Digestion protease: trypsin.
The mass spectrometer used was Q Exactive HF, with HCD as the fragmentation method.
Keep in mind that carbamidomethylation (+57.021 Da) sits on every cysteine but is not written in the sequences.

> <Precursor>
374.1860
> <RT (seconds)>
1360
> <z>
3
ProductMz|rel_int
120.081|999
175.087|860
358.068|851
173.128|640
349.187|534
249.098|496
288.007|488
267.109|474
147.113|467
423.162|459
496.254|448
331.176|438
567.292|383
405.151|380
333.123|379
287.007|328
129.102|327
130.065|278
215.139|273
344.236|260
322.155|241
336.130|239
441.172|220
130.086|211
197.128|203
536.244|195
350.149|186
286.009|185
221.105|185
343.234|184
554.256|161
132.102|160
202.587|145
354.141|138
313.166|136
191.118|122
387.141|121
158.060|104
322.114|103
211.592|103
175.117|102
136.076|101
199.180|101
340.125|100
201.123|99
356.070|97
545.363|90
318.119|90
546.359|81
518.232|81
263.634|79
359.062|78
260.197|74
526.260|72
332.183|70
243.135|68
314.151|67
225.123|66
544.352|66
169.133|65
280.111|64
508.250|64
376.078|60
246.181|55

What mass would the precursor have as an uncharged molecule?
1119.536 Da. Working: subtract the proton mass 1.00728 from the m/z, then multiply by 3.

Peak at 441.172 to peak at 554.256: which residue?
For a gap of 113.084, the match is leucine or isoleucine (L/I), with residue mass 113.084.

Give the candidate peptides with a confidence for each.
  EHSSLAFW[Oxidation]K (0.90)

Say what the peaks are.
{"147.113": "y1", "349.187": "y2", "496.254": "y3", "567.292": "y4", "267.109": "b2", "354.141": "b3", "441.172": "b4", "554.256": "b5", "129.102": "y1-H2O", "130.086": "y1-NH3", "331.176": "y2-H2O", "249.098": "b2-H2O", "336.130": "b3-H2O", "423.162": "b4-H2O", "536.244": "b5-H2O", "526.260": "a5", "120.081": "imm. F"}

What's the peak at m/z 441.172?
Peak m/z 441.172 -> b4: the first 4 residues (EHSS), charge 1+.

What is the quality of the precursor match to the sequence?
That is an error of +1.1 ppm, since the calculated m/z is 374.1856.

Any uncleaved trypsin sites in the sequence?
None present.

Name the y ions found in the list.
y1, y2, y3 and y4.